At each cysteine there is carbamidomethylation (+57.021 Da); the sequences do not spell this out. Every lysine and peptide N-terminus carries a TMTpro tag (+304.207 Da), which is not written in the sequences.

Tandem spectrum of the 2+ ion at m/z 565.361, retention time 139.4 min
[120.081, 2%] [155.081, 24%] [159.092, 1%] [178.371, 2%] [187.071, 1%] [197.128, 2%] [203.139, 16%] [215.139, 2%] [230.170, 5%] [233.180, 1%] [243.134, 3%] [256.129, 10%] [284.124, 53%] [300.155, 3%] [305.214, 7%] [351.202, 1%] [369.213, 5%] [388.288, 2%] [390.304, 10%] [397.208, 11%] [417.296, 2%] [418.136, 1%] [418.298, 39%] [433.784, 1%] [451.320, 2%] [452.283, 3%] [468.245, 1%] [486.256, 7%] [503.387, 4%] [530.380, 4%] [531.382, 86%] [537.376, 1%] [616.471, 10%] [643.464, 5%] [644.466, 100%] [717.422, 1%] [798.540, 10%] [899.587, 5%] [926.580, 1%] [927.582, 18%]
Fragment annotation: {"y2": 203.14, "y5": 486.26, "b1": 418.30, "b2": 531.38, "b3": 644.47, "b5": 798.54, "b6": 927.58, "y5-H2O": 468.25, "a1": 390.30, "a2": 503.39, "a3": 616.47, "a6": 899.59, "internal PG": 155.08, "internal GE": 187.07, "internal EL-CO": 215.14, "internal EL": 243.13, "internal PGE": 284.12, "internal GEL": 300.16, "internal LPGE": 397.21, "cleaved tag": 305.21}
ID: LLLPGELA
Reliability: 0.95
PTMs: only the fixed ones | Chemical formula: C47[13C]7H93N9[15N]2O14 | Monoisotopic mass: 1128.7079 Da | Intensity explained: 88% | Bond coverage: 5 of 7 | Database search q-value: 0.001 | Measured neutral mass: 1128.707 Da | Order not shown by the fragments: P4-G5, L7-A8

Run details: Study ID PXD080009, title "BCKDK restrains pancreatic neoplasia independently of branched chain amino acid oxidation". Species: Mus musculus. The sample: material: pancreas tissue; extract: phosphopeptide enrichment (Fe-NTA). Proteins were digested with trypsin. Data were collected with HCD fragmentation on Orbitrap Fusion Lumos.